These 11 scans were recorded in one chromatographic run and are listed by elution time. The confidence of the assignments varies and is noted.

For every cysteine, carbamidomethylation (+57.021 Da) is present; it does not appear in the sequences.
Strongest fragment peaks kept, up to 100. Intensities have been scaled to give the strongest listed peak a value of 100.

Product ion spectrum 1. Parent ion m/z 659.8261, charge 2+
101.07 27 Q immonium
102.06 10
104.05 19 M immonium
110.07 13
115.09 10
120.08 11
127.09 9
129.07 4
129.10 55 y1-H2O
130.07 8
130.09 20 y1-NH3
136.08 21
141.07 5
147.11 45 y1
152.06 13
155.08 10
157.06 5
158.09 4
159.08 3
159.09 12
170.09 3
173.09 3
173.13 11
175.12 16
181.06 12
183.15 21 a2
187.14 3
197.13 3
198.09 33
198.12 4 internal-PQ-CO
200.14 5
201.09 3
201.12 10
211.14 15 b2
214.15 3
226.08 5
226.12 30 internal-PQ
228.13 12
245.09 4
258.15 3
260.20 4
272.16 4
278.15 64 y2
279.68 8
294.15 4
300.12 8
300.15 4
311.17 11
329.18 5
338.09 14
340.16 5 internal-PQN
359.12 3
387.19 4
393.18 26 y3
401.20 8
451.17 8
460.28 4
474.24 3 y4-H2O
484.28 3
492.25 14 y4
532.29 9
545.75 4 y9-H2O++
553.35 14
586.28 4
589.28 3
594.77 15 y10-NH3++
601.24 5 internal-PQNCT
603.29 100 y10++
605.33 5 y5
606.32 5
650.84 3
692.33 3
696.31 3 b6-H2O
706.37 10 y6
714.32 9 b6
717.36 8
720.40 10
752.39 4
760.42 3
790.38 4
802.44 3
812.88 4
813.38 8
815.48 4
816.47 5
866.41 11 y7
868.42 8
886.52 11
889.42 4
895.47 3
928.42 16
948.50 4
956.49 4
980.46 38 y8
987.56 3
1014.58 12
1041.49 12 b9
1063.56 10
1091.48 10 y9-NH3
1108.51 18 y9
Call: LPQNCTLVDMK
Conf.: 99%
Mods: only the fixed ones
Formula: C55H95N15O18S2

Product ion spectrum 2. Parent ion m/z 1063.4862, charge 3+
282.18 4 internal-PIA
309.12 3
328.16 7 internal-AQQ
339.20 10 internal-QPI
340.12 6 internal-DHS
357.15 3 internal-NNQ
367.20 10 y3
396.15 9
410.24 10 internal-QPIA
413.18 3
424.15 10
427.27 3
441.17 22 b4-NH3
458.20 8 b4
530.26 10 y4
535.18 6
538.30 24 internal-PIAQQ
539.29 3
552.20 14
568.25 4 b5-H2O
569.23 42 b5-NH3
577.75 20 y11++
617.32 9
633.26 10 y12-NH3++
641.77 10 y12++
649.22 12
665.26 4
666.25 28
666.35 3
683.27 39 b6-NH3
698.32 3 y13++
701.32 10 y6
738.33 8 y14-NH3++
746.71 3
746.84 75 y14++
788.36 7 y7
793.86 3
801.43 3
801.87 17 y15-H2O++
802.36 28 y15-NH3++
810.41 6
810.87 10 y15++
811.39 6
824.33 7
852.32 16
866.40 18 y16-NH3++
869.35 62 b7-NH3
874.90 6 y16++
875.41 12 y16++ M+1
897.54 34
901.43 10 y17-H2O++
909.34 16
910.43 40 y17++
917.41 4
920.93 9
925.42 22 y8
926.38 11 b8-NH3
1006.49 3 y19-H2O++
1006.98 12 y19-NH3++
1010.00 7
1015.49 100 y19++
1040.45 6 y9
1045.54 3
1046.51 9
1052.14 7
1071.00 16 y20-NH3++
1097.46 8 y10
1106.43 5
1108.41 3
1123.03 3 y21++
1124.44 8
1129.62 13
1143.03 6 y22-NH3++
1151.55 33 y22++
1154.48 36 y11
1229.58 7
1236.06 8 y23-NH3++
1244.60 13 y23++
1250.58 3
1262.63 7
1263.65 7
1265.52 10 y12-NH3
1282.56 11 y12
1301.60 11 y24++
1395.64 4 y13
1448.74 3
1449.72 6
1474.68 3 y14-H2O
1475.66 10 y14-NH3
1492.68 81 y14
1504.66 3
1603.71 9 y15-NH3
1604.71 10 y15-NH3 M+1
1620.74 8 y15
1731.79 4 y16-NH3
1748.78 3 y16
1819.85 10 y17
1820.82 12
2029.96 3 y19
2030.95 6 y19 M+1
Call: QTNNQNWGSQPIAQQPLQGGDHSGNYGYK via the M+1 peak
Conf.: 50%
Lower-ranked matches: QTNNQN(+0.98)WGSQPIAQQPLQGGDHSGNYGYK - 15%; Q(+0.98)TNNQNWGSQPIAQQPLQGGDHSGNYGYK - 15%; QTNNQ(+0.98)NWGSQPIAQQPLQGGDHSGNYGYK - 5%

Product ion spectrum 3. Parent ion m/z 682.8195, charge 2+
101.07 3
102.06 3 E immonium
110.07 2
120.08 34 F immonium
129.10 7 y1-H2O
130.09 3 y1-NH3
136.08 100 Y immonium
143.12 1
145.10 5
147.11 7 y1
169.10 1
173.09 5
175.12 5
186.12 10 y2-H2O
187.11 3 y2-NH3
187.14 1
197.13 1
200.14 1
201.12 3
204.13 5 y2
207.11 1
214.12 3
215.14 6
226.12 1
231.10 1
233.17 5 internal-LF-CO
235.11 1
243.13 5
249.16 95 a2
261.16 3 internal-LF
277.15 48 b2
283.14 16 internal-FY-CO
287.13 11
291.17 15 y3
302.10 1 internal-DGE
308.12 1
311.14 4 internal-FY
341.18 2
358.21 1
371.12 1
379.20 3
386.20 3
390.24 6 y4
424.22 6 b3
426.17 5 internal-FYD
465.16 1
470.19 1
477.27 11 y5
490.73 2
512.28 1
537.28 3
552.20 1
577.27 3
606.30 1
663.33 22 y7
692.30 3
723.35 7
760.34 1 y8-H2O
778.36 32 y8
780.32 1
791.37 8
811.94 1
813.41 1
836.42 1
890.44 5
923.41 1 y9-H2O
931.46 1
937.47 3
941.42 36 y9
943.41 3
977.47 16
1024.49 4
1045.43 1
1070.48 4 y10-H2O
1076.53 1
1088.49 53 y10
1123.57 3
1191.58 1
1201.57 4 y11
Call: YLFYDGESVSGK
Conf.: 99%
Mods: none
Formula: C63H89N13O21

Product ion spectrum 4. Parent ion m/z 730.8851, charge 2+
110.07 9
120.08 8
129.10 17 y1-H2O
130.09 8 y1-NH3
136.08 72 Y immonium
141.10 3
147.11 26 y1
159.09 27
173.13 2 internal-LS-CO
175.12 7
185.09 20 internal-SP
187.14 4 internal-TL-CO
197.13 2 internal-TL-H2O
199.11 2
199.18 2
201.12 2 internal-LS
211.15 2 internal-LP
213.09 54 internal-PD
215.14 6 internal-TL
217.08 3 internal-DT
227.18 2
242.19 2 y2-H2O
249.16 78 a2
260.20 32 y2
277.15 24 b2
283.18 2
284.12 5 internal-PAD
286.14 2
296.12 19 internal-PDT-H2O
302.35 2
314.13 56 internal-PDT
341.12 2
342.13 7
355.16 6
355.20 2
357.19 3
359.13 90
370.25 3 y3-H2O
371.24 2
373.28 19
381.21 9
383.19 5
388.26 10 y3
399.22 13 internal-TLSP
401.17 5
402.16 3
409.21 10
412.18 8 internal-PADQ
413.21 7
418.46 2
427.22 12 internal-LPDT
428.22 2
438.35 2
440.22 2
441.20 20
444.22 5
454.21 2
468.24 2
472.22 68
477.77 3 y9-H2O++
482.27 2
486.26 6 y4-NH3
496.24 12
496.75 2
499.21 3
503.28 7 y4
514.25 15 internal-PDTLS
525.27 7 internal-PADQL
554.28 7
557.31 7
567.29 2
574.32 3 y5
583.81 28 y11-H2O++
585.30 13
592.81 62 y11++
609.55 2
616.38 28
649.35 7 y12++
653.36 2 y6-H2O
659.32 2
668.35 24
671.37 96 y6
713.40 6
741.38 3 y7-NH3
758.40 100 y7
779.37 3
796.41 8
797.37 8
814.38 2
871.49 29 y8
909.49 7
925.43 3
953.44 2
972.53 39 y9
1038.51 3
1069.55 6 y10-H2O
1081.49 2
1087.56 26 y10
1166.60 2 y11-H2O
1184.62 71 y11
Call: YLPDTLSPADQLK
Conf.: 99%
Mods: none
Formula: C66H105N15O22

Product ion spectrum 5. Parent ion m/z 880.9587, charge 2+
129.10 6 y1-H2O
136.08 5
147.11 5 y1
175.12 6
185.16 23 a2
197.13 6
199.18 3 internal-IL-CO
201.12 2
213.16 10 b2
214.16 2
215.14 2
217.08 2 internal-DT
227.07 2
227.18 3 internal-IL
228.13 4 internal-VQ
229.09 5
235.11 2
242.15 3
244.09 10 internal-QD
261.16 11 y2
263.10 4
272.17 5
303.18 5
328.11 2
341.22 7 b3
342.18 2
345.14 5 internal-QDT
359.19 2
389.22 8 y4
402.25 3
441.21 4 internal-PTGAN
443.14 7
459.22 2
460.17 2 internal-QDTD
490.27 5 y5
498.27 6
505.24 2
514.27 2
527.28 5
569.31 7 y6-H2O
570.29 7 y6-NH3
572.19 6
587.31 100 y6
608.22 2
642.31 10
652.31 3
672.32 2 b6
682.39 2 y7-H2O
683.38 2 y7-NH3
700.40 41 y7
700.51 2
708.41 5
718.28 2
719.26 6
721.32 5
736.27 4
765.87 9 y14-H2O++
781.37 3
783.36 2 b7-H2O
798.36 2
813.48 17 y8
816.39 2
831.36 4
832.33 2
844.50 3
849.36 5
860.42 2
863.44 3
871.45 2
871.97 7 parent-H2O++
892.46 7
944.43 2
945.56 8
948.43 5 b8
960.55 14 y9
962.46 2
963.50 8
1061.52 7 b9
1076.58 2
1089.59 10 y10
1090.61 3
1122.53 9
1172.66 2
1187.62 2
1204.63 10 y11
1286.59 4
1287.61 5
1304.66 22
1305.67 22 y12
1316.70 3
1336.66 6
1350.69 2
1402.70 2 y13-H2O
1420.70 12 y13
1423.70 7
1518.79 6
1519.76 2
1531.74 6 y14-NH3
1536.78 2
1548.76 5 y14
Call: LVQDTDEFILPTGANK
Conf.: 99%
Mods: none
Formula: C78H125N19O27

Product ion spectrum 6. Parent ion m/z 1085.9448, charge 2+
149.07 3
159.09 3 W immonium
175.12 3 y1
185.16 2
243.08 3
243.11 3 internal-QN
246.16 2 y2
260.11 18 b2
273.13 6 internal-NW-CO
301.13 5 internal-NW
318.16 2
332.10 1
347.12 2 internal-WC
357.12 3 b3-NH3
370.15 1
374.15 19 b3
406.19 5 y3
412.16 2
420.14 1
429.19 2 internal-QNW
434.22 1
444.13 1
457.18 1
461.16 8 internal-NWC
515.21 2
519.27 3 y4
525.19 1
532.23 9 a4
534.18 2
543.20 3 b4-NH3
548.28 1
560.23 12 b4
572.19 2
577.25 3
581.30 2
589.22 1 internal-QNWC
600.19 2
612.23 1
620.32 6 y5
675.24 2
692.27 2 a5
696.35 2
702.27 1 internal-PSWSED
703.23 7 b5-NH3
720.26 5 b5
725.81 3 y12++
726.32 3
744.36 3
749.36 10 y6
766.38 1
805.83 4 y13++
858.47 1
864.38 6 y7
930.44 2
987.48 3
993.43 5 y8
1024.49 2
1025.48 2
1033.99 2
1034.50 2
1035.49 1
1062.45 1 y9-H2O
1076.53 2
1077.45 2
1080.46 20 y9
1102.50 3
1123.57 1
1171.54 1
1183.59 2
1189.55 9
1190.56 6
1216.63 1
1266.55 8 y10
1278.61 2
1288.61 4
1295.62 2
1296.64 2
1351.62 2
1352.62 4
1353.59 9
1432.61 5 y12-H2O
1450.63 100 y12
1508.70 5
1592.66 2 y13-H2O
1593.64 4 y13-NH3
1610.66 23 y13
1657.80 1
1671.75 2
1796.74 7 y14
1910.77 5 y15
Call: MQNWCPSWSEDETLCAR via the M+1 peak
Conf.: 90%
Mods: only the fixed ones
Formula: C90H132N26O31S3

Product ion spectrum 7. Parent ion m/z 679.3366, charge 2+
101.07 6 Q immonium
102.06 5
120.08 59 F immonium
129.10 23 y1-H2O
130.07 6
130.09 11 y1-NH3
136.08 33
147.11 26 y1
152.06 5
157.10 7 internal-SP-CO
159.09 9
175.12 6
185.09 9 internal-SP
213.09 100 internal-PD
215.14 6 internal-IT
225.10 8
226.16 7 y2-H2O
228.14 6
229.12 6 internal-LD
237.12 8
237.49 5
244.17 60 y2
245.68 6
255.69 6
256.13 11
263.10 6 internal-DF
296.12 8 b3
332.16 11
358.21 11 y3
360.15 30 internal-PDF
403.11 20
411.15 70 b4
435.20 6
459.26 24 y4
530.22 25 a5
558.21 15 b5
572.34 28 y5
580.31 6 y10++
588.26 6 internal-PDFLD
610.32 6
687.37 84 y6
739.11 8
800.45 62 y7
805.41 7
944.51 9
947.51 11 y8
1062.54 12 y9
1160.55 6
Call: (-17.03)-QSPDFLDITNPK
Conf.: 99%
Mods: cyclisation to pyroglutamate on the N-terminus
Formula: C61H92N14O21

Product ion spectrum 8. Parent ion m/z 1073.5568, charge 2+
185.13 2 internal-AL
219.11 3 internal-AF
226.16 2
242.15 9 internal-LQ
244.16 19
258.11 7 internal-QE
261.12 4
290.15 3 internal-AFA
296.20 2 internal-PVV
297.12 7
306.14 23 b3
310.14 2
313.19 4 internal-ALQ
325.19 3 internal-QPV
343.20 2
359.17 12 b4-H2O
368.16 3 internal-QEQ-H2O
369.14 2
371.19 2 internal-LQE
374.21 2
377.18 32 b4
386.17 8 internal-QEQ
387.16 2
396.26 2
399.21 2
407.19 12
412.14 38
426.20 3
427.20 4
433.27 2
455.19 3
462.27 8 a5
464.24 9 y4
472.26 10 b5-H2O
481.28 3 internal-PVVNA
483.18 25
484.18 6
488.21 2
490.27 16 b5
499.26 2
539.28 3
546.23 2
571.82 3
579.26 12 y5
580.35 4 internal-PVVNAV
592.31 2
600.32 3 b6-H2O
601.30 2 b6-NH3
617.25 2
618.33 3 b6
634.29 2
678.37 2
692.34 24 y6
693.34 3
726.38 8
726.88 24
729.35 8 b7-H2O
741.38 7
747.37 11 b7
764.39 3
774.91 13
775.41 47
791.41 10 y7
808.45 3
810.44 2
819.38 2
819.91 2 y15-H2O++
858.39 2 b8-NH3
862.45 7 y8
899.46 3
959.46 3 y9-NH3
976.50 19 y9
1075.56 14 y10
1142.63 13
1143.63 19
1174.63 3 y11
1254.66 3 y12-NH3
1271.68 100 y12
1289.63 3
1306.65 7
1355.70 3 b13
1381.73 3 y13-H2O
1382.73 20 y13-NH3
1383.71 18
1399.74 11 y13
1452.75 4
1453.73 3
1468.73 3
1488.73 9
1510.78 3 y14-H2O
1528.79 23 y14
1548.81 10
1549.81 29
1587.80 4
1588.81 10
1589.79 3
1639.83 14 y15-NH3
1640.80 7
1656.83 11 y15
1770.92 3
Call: SAFALQEQPVVNAVIDDTTK
Conf.: 99%
Mods: none
Formula: C94H152N24O33

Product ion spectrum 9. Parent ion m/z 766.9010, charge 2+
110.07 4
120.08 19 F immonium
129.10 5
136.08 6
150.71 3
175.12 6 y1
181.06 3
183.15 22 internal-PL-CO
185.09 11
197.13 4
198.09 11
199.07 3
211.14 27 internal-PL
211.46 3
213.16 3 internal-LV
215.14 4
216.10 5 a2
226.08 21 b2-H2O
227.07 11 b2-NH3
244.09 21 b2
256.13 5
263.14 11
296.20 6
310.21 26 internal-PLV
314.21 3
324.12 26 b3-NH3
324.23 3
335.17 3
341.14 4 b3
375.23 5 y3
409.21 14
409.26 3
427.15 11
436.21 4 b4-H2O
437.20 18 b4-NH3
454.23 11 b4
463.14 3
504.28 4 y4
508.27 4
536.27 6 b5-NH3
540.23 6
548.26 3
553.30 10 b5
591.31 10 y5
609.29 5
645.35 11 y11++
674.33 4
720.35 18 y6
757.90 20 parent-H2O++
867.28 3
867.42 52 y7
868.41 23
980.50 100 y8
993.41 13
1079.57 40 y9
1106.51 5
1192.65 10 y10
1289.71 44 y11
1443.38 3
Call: QDPLVLFESESLR
Conf.: 99%
Mods: none
Formula: C68H109N17O23

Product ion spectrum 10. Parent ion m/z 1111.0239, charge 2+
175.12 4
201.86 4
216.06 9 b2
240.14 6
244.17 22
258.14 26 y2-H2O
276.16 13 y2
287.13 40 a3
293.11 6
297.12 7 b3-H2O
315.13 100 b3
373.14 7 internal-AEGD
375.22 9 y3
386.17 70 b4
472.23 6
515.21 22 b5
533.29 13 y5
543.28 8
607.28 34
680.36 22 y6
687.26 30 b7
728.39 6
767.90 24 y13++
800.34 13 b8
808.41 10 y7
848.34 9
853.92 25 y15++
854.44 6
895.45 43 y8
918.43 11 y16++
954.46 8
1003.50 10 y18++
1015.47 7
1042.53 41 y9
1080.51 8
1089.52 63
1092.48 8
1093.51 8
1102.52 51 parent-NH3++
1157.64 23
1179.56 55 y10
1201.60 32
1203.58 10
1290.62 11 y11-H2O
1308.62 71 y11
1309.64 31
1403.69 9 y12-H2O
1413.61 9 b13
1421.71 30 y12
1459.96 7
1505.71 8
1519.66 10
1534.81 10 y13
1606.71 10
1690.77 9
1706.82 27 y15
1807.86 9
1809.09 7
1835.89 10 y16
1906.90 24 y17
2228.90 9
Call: (+43.01)-GDVAEGDLIEHFSQFGTVEK
Conf.: 99%
Mods: carbamylation on the N-terminus
Formula: C97H145N25O35

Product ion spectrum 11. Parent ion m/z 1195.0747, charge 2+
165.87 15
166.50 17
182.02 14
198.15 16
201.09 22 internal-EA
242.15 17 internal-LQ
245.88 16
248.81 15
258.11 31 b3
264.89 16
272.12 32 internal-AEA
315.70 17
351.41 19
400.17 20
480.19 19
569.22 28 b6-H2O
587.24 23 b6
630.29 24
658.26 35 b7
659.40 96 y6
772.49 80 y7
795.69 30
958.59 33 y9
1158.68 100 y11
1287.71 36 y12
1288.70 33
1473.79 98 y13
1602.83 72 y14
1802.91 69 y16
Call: GEAEAEAEEWEAESVLGTLLQK
Conf.: 90%
Mods: none
Formula: C103H161N25O40

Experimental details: The analysed material came from Homo sapiens. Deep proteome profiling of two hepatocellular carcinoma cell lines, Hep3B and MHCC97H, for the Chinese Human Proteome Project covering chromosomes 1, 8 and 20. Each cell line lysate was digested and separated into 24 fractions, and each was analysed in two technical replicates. Recorded for this sample: run type: fraction series; strain: Hep3B; material: cells; health: hepatocellular carcinoma; method: Q Exactive, data-dependent LC-MS/MS; fraction: fraction 4. These are HCD spectra.